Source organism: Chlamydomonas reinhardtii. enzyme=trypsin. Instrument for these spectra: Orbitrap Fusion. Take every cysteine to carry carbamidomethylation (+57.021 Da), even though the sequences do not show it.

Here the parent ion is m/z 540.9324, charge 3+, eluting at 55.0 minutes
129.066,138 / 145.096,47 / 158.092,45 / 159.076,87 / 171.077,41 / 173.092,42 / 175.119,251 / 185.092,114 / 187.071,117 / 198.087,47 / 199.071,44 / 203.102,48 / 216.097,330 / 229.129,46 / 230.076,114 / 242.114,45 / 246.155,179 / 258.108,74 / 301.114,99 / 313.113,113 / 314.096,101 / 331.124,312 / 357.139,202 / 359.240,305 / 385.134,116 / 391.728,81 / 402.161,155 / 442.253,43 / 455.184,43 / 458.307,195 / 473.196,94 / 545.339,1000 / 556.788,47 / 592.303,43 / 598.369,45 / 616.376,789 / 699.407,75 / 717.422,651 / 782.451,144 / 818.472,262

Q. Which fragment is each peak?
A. y5 at 545.339; y6 at 616.376; y7 at 717.422; b2 at 216.097; b3 at 331.124; y3 at 359.240; y8 at 818.472; y1 at 175.119; y4 at 458.307; y2 at 246.155; b4 at 402.161; internal AG at 129.066; internal DA at 187.071; b4-NH3 at 385.134; internal TT-H2O at 185.092; internal ND at 230.076; b3-H2O at 313.113; b3-NH3 at 314.096; internal NDA at 301.114; b5 at 473.196; internal GT at 159.076; y7-H2O at 699.407; internal DAA at 258.108; internal TT at 203.102; b2-H2O at 198.087; internal TA-CO at 145.096; y2-NH3 at 229.129; y1-NH3 at 158.092; y6-H2O at 598.369; b2-NH3 at 199.071; b5-H2O at 455.184; internal TA at 173.092

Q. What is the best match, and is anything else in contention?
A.
1) TNDAAGDGTTTASVLAR (prob. 0.99)

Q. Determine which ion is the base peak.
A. m/z 545.339 is labelled y5, which refers to the last 5 residues (SVLAR), charge 1+.

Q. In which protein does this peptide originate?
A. RuBisCO large subunit-binding protein subunit alpha, chloroplastic (Q42694), residues 114 to 130 (not unique: other genes encoding it, 1).

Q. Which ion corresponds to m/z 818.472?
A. That's y8 at m/z 818.472, in other words the last 8 residues (TTASVLAR), charge 1+.